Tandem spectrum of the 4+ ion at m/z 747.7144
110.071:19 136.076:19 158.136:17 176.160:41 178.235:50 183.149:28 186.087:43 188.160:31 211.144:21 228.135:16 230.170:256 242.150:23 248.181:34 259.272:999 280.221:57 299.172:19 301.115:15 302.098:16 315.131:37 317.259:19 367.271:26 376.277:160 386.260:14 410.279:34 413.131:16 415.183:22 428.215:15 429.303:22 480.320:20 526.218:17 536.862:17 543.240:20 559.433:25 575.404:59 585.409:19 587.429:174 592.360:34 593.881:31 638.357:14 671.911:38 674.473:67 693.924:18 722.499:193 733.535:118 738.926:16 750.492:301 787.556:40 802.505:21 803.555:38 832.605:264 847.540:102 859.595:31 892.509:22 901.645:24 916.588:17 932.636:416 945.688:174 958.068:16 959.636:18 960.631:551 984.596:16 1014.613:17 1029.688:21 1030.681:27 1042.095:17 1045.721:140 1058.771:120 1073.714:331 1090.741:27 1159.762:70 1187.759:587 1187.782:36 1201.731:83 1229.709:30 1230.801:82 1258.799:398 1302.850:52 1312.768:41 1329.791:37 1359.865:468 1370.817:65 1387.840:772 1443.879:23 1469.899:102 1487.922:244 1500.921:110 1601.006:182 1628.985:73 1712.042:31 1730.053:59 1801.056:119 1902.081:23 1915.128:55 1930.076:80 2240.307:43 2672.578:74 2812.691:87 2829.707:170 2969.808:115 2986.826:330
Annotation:
376.277,y1 +K(tmt)
733.535,y2 +K(tmt)
367.271,y2²⁺
832.605,y3 +V
945.688,y4 +I
1058.771,y5 +L
1302.850,y7 +DE
1359.865,y8 +G
1487.922,y9 +Q
1601.006,y10 +I
1730.053,y11 +E
1915.128,y13 +NA
958.068,y13²⁺
1014.613,y14²⁺ +L
587.429,b1 +(tmt)-K(tmt)
750.492,b2 +Y
847.540,b3 +P
960.631,b4 +L
1073.714,b5 +L
1187.759,b6 +N
1258.799,b7 +A
1387.840,b8 +E
1500.921,b9 +I
1628.985,b10 +Q
1930.076,b13 +GDE
585.409,y6-H2O²⁺
1712.042,y11-H2O
1370.817,b8-NH3
892.509,b12-NH3²⁺
559.433,a1
722.499,a2
932.636,a4
1045.721,a5
1159.762,a6
1230.801,a7
1902.081,a13
183.149,internal PL-CO
186.087,internal NA
211.144,internal PL
228.135,internal LN
242.150,internal IQ
299.172,internal LNA
301.115,internal QGD
302.098,internal GDE
315.131,internal NAE
415.183,internal GDEL
428.215,internal LNAE
638.357,internal PLLNAE
136.076,imm. Y
230.170,tag ion
Top hit: (tmt)-K(tmt)YPLLNAEIQGDELIVK(tmt)K(tmt)
How sure: firm
Chemical formula: C127[13C]16H239N27[15N]4O36 | Calculated monoisotopic mass: 2986.8242 Da | Bonds covered: 16 of 17 | Residues the ladder does not order: D12-E13

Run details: The sample originates from Bacillus subtilis PY79. Enzymatic digestion was performed using trypsin. For these measurements the instrument was Orbitrap Fusion.